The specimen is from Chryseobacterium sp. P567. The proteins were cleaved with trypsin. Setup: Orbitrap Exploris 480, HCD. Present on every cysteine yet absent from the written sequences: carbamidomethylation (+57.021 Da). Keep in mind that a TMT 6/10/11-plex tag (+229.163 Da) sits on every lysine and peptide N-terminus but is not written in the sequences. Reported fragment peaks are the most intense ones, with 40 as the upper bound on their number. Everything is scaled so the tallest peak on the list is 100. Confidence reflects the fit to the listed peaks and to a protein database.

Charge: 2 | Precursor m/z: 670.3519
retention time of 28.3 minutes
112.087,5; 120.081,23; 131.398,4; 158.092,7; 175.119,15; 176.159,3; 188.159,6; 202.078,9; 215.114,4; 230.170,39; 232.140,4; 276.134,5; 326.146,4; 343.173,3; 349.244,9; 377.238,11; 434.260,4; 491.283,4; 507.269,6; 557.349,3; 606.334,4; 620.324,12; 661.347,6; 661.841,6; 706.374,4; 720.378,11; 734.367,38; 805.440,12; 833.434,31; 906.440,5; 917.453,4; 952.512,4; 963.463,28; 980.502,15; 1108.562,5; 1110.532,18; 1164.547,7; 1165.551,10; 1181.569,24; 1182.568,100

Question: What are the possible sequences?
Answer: FGGENVFQGR 99%

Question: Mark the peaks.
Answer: [(112.09, "imm R-NH3"), (120.08, "imm F"), (158.09, "y1-NH3"), (175.12, "y1"), (215.11, "y2-NH3"), (230.17, "whole tag"), (232.14, "y2"), (276.13, "internal FQ"), (343.17, "y3-NH3"), (349.24, "a1"), (377.24, "b1"), (434.26, "b2"), (491.28, "b3"), (507.27, "y4"), (606.33, "y5"), (620.32, "b4"), (661.35, "prec-H2O++"), (661.84, "prec-NH3++"), (706.37, "a5"), (720.38, "y6"), (734.37, "b5"), (805.44, "a6"), (833.43, "b6"), (906.44, "y8"), (952.51, "a7"), (963.46, "y9"), (980.50, "b7"), (1108.56, "b8")]

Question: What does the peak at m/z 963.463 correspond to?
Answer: It is y9 at m/z 963.463: the last 9 residues (GGENVFQGR), charge 1+.